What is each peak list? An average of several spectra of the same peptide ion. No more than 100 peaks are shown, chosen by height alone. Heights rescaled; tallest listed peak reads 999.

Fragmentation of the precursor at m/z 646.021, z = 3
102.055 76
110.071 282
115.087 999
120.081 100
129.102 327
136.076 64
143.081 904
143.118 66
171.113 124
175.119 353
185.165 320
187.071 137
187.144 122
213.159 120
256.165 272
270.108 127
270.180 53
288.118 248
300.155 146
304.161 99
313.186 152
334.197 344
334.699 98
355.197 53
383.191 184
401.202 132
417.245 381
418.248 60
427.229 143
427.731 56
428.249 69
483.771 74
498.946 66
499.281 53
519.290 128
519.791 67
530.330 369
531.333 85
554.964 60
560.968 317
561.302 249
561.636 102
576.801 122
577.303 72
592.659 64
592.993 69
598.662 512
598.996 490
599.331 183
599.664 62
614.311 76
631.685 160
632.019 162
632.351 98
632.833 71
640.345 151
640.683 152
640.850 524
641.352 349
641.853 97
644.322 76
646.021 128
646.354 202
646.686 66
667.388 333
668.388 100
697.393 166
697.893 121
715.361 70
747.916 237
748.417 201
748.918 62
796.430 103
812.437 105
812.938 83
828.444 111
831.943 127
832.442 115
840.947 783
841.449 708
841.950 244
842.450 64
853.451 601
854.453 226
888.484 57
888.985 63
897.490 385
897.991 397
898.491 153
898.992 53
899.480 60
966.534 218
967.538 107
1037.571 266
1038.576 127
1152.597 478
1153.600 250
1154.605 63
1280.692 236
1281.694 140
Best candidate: [Carbamyl]-VLGETIKDALGEHILER
Estimated confidence: 99%
Mods: carbamylation on the N-terminus
Monoisotopic mass: 1935.0425 Da
Backbone bonds with an ion: 16 of 16
Taxon: Escherichia coli
Order not shown by the fragments: none
Matched peaks: 115.087 [a1], 143.081 [b1], 840.947 [y15^2+], 841.449 [y15^2+ 13C], 853.451 [y7], 640.850 [y11^2+], 598.662 [y16^3+], 598.996 [y16^3+ 13C], 1152.597 [y10], 897.991 [y16^2+ 13C], 897.490 [y16^2+], 417.245 [y3], 530.330 [y4], 175.119 [y1], 641.352 [y11^2+ 13C], 334.197 [y5^2+], 667.388 [y5], 560.968 [y15^3+], 110.071 [immonium H], 256.165 [b2], 1037.571 [y9], 1153.600 [y10 13C], 561.302 [y15^3+ 13C], 288.118 [GET internal], 841.950 [y15^2+ 13C2], 747.916 [y13^2+], 1280.692 [y11], 854.453 [y7 13C], 966.534 [y8], 646.354 [precursor^3+ 13C], 748.417 [y13^2+ 13C], 599.331 [y16^3+ 13C2], 697.393 [y12^2+], 898.491 [y16^2+ 13C2], 313.186 [b3], 640.683 [precursor-17^3+ 13C], 640.345 [precursor-17^3+], 300.155 [LGE internal], 427.229 [y7^2+], 1281.694 [y11 13C], 187.071 [GE internal], 401.202 [LGET internal], 519.290 [y9^2+], 646.021 [precursor^3+], 270.108 [GET-18 internal], 831.943 [y15-18^2+], 1038.576 [y9 13C], 171.113 [LG internal], 576.801 [y10^2+], 697.893 [y12^2+ 13C], 832.442 [y15-18^2+ 13C], 967.538 [y8 13C], 812.437 [y14^2+], 796.430 [y6], 561.636 [y15^3+ 13C2], 668.388 [y5 13C], 304.161 [y2], 334.699 [y5^2+ 13C], 641.853 [y11^2+ 13C2], 531.333 [y4 13C], 812.938 [y14^2+ 13C], 102.055 [immonium E], 483.771 [y8^2+], 577.303 [y10^2+ 13C], 428.249 [IKDA internal], 519.791 [y9^2+ 13C], 143.118 [LG-28 internal], 646.686 [precursor^3+ 13C2], 842.450 [y15^2+ 13C3], 888.985 [y16-18^2+ 13C], 1154.605 [y10 13C2], 748.918 [y13^2+ 13C2], 599.664 [y16^3+ 13C3], 899.480 [b8], 418.248 [y3 13C], 888.484 [y16-18^2+], 427.731 [y7^2+ 13C], 898.992 [y16^2+ 13C3]

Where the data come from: Organism of origin: Escherichia coli. The fragmentation method was HCD.